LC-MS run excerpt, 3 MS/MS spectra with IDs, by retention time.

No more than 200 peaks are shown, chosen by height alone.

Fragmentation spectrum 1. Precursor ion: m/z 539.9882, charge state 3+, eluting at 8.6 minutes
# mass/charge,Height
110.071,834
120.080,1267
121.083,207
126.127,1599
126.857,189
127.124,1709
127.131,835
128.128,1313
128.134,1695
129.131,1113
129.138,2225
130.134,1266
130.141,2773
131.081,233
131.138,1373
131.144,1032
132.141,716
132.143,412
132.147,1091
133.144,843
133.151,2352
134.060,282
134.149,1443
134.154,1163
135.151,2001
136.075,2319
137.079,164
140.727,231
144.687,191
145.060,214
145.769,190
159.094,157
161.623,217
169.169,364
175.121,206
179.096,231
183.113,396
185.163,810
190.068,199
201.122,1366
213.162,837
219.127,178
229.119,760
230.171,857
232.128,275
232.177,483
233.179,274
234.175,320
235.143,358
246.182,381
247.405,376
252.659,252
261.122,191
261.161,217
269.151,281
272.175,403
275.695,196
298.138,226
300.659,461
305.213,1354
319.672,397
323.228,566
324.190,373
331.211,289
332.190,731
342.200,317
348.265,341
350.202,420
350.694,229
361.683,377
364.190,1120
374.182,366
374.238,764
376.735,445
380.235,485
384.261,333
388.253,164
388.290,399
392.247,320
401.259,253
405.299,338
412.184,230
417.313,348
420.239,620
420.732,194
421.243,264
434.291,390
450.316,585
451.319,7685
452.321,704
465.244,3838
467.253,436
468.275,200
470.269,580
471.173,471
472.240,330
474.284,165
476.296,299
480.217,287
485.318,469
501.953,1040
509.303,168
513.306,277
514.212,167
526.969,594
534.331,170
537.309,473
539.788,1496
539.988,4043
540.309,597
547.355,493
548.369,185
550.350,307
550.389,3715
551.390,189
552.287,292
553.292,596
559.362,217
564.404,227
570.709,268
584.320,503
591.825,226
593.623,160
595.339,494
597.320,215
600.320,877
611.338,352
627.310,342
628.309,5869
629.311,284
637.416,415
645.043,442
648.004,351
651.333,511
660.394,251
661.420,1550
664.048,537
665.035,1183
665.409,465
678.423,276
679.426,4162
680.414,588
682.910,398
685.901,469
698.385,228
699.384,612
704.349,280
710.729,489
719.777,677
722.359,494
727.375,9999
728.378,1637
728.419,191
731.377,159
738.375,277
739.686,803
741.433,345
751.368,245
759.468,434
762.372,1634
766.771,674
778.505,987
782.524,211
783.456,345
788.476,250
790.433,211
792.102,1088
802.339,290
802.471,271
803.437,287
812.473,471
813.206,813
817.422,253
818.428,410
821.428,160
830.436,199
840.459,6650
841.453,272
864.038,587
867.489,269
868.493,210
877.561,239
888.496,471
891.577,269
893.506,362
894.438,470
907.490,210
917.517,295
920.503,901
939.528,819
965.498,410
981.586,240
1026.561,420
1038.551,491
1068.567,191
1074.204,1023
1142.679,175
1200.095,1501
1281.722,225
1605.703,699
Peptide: [+304.2071]-C[+57.0215]YVLVEVK[+304.2071] (0.99)
Calculated mass: 1616.9457 Da
Error: -1.8 ppm
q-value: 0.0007
Order not fixed by the main ion series: none
Marked peaks: [(727.375, "b_3"), (451.319, "y_1"), (840.459, "b_4"), (628.309, "b_2"), (679.426, "y_3"), (539.988, "parent^3"), (465.244, "b_1"), (550.389, "y_2"), (130.141, "tag reporter"), (133.151, "tag reporter"), (136.075, "imm. Y"), (129.138, "tag reporter"), (135.151, "tag reporter"), (127.124, "tag reporter"), (128.134, "tag reporter"), (728.378, "b_3 13C"), (126.127, "tag reporter"), (661.420, "y_3-H2O"), (134.149, "tag reporter"), (131.138, "tag reporter"), (201.122, "internal VE-CO"), (305.213, "whole tag"), (128.128, "tag reporter"), (130.134, "tag reporter"), (134.154, "tag reporter"), (129.131, "tag reporter"), (132.147, "tag reporter"), (131.144, "tag reporter"), (778.505, "y_4"), (600.320, "a_2"), (133.144, "tag reporter"), (127.131, "tag reporter"), (939.528, "b_5"), (229.119, "internal VE"), (132.141, "tag reporter"), (452.321, "y_1 13C"), (699.384, "a_3"), (132.143, "tag reporter"), (434.291, "y_1-NH3"), (324.190, "internal LVE-H2O"), (342.200, "internal LVE"), (331.211, "y_3-H2O^2"), (629.311, "b_2 13C"), (891.577, "y_5"), (275.695, "y_2^2"), (1068.567, "b_6"), (551.390, "y_2 13C"), (137.079, "imm. Y 13C")]

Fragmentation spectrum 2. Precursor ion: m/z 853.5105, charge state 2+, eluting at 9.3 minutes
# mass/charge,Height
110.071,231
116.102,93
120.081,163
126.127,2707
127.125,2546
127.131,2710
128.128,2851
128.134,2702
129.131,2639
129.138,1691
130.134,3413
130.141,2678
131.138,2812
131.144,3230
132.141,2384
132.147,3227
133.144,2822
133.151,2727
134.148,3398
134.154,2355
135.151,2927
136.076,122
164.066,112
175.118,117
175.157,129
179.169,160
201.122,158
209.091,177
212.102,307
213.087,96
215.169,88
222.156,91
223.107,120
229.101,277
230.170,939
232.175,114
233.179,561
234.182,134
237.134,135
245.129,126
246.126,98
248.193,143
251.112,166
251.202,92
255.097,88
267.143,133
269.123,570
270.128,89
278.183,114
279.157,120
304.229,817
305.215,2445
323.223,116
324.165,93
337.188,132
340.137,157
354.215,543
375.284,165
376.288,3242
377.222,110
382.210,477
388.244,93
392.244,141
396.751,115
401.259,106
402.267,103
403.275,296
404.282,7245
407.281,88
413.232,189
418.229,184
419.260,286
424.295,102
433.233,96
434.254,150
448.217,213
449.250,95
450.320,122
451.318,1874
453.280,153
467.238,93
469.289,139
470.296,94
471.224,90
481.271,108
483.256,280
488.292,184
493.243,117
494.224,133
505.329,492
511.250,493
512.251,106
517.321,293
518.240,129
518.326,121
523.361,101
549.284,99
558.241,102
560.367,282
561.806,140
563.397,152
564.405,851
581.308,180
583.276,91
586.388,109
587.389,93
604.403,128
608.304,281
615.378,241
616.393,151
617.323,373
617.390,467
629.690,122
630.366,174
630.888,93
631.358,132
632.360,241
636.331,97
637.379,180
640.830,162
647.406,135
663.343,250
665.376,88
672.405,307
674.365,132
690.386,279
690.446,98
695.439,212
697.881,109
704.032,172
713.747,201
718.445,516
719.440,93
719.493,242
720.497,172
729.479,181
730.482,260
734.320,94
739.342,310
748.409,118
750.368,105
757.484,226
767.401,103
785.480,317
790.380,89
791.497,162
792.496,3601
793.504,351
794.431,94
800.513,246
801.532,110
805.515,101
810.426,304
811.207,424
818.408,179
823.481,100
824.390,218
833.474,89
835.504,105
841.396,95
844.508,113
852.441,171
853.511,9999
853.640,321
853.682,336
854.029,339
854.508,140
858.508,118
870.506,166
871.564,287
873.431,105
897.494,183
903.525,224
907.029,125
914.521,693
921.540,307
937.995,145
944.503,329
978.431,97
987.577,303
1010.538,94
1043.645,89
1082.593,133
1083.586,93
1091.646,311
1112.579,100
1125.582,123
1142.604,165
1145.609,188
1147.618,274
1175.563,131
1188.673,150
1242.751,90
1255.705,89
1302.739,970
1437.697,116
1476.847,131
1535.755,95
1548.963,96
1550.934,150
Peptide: [+304.2071]-VPNGIEPMLK[+304.2071] (0.99)
Calculated mass: 1705.0094 Da
Error: -1.7 ppm
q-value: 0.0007
Order not fixed by the main ion series: P2-N3
Marked peaks: [(853.511, "parent^2"), (404.282, "b_1"), (792.496, "y_4"), (130.134, "tag reporter"), (134.148, "tag reporter"), (376.288, "a_1"), (131.144, "tag reporter"), (132.147, "tag reporter"), (135.151, "tag reporter"), (128.128, "tag reporter"), (133.144, "tag reporter"), (131.138, "tag reporter"), (133.151, "tag reporter"), (127.131, "tag reporter"), (126.127, "tag reporter"), (128.134, "tag reporter"), (130.141, "tag reporter"), (129.131, "tag reporter"), (127.125, "tag reporter"), (305.215, "whole tag"), (132.141, "tag reporter"), (134.154, "tag reporter"), (451.318, "y_1"), (129.138, "tag reporter"), (1302.739, "y_9"), (564.405, "y_2"), (914.521, "b_6"), (269.123, "internal PNG"), (511.250, "internal PNGIE"), (382.210, "internal PNGI"), (793.504, "y_4 13C"), (785.480, "b_5"), (1091.646, "y_7"), (212.102, "internal PN"), (921.540, "y_5"), (672.405, "b_4"), (608.304, "internal PNGIEP"), (229.101, "internal PM"), (615.378, "b_3"), (757.484, "a_5"), (903.525, "y_5-H2O"), (695.439, "y_3"), (897.494, "b_6-NH3"), (1142.604, "b_8"), (1188.673, "y_8-NH3"), (245.129, "internal ML"), (1125.582, "b_8-NH3"), (844.508, "parent-H2O^2"), (512.251, "internal PNGIE 13C"), (471.224, "internal IEPM"), (1255.705, "b_9"), (270.128, "internal PNG 13C")]
Further peaks fit a co-eluting peptide: [+304.2071]-NVVIAADGVLK[+304.2071] [z=2] - b_2 518.326, b_3 617.390, y_4 720.497, b_4 730.482, b_7 987.577

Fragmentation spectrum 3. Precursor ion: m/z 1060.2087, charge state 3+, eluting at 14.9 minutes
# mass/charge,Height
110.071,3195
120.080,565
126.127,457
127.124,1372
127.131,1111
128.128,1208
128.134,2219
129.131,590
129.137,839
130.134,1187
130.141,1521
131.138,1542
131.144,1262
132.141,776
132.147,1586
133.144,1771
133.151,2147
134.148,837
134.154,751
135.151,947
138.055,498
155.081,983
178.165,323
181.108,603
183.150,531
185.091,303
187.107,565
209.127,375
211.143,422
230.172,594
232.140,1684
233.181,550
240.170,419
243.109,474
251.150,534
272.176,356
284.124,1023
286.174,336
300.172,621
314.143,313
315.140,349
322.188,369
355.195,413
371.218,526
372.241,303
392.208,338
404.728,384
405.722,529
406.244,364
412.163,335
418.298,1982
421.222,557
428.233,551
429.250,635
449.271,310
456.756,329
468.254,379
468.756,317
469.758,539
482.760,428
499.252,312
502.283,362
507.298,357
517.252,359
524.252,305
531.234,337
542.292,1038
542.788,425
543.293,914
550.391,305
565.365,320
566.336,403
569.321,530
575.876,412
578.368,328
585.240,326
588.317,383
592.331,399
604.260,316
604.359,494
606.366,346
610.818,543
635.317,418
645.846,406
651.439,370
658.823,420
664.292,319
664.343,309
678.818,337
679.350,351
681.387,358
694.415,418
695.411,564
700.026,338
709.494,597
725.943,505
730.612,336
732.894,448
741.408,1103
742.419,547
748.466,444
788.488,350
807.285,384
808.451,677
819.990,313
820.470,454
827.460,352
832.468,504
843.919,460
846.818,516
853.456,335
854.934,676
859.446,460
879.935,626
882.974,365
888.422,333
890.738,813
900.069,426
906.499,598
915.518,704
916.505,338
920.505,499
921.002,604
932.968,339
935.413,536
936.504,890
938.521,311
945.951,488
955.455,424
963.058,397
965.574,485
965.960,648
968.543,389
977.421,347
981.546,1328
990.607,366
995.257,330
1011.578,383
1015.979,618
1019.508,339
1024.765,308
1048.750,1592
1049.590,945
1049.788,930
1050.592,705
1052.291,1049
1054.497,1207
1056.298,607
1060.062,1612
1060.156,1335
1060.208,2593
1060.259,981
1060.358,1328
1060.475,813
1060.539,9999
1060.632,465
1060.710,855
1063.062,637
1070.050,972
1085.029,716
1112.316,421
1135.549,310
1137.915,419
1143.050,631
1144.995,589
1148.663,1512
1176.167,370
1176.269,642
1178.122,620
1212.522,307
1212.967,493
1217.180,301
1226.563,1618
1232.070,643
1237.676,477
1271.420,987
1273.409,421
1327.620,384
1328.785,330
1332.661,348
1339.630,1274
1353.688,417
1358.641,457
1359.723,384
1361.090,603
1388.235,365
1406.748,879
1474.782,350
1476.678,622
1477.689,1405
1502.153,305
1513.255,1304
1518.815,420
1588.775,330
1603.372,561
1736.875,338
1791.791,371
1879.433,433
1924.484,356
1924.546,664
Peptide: [+304.2071]-LFENQLVGPESIAHIGDVMFTGTADGR (0.99)
Calculated mass: 3177.6089 Da
Error: -1.5 ppm
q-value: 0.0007
Order not fixed by the main ion series: G8-S11, I12-A13, G16-D17, V18-M19, F20-D25, G26-R27
Marked peaks: [(110.071, "imm. H"), (1060.208, "parent^3"), (128.134, "tag reporter"), (133.151, "tag reporter"), (418.298, "b_1"), (133.144, "tag reporter"), (232.140, "y_2"), (1226.563, "y_12"), (132.147, "tag reporter"), (131.138, "tag reporter"), (130.141, "tag reporter"), (1148.663, "b_7"), (127.124, "tag reporter"), (1339.630, "y_13"), (131.144, "tag reporter"), (128.128, "tag reporter"), (1054.497, "y_10"), (130.134, "tag reporter"), (127.131, "tag reporter"), (284.124, "internal GPE"), (135.151, "tag reporter"), (1049.590, "b_6"), (936.504, "b_5"), (129.137, "tag reporter"), (134.148, "tag reporter"), (132.141, "tag reporter"), (134.154, "tag reporter"), (1050.592, "b_6 13C"), (808.451, "b_4"), (1063.062, "b_17^2"), (1476.678, "y_14"), (1178.122, "b_19^2"), (1015.979, "y_20^2"), (921.002, "b_14^2 13C"), (129.131, "tag reporter"), (120.080, "imm. F"), (920.505, "b_14^2"), (126.127, "tag reporter"), (1518.815, "b_11"), (635.317, "internal PESIAH"), (694.415, "b_3"), (968.543, "b_15-NH3^2"), (322.188, "internal IAH"), (565.365, "b_2")]

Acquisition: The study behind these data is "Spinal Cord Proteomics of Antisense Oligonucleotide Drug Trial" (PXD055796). The sample was obtained from Homo sapiens. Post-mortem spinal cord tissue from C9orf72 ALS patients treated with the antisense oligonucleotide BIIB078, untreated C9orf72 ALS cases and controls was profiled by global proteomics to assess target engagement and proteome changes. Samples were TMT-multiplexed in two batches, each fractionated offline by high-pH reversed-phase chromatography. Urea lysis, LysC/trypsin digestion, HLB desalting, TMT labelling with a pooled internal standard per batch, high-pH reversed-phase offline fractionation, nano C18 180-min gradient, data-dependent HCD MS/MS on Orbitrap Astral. Experimental condition: run type: fraction series; material: spinal cord tissue; extract: high-pH reversed-phase peptide fraction; fraction: 06. Cleavage enzyme: trypsin. MS2 spectra: HCD, acquired on Orbitrap Astral.